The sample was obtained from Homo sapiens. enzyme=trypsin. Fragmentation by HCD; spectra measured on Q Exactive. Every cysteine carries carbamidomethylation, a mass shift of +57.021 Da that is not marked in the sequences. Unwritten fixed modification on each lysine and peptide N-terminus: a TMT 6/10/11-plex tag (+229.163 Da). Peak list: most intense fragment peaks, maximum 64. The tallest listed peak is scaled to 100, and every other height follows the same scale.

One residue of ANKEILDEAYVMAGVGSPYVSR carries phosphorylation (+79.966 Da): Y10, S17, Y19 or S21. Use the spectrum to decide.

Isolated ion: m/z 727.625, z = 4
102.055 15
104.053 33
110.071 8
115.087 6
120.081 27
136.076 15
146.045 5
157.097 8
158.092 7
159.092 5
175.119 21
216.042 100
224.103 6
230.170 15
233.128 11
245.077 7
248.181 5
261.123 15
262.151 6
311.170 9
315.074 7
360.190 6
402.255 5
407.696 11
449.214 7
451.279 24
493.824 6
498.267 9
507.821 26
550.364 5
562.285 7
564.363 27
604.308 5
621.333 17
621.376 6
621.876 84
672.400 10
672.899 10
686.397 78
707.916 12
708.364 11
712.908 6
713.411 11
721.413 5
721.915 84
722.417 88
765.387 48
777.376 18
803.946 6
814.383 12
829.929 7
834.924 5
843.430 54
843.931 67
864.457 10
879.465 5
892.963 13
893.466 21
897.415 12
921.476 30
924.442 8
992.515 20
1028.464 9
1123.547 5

ANKEILDEAY[Phospho]VMAGVGSPYVSR, modified at Y10. The ions y7 at 765.387, b10^2+ at 843.430 and y9 at 921.476 fit Y10 and not S17. y7 at 765.387, b10^2+ at 843.430 and y9 at 921.476: consistent with Y10, not with Y19. Modification at Y10 explains y7 at 765.387, b10^2+ at 843.430 and y9 at 921.476; modification at S21 does not.

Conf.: 99%
Fragment matches: y1 = 175.119; y2 = 262.151; y5 = 621.333; y5^2+ = 311.170; y6 = 708.364; y7 = 765.387; y8 = 864.457; y9 = 921.476; y10 = 992.515; y11 = 1123.547; y11^2+ = 562.285; b4^2+ = 451.279; b5^2+ = 507.821; b6^2+ = 564.363; b7^2+ = 621.876; b8^2+ = 686.397; b9^2+ = 721.915; b10^2+ = 843.430; b11^2+ = 892.963; y1-NH3 = 158.092; y5-NH3 = 604.308; b9-H2O^2+ = 712.908; b10-NH3^2+ = 834.924; int. GV = 157.097; int. PY-CO = 233.128; int. DE = 245.077; int. PY = 261.123; int. AY[Phospho] = 315.074; int. PYV = 360.190; immonium E = 102.055; immonium M = 104.053; immonium Y = 136.076; immonium Y(ph) = 216.042; whole tag = 230.170; b9^2+ isotope = 722.417; b10^2+ isotope = 843.931; b11^2+ isotope = 893.466